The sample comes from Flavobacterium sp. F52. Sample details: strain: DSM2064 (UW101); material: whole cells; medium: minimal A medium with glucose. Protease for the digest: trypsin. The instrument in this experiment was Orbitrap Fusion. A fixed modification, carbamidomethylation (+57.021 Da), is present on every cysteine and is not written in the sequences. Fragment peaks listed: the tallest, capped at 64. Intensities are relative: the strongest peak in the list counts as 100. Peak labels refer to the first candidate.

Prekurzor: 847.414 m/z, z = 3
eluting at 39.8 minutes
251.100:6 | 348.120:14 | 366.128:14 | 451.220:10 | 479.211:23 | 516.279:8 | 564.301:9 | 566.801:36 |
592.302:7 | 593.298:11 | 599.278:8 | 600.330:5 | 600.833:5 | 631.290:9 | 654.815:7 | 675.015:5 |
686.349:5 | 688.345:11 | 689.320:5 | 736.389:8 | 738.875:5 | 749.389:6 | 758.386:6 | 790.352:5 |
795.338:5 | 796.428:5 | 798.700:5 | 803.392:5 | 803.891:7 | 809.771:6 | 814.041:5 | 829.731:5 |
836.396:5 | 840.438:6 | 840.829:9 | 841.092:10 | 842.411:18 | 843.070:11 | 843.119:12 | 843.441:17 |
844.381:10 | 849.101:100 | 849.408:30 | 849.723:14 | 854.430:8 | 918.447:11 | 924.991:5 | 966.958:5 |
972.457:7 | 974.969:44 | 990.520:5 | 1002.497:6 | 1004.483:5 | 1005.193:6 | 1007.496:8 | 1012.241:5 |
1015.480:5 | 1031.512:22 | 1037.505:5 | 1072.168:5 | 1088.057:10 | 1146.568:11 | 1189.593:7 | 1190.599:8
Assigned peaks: 974.969 is y15^2+, 566.801 is y9^2+, 479.211 is b4, 1031.512 is y16^2+, 366.128 is b3, 348.120 is b3-H2O, 1088.057 is y17^2+, 803.891 is y12^2+ 13C, 251.100 is b2, 803.392 is y12^2+
Possible peptides:
- YSDLINQTYYFPQEEFKLNK (highly likely, 90%)
From protein: Arginine decarboxylase (speA, A0AAC9D535)
Protein positions: 5-24
Measured neutral mass: 2539.220 Da
Order taken from the database: Y1-S2, N6-T8, Y9-F11, P12-K20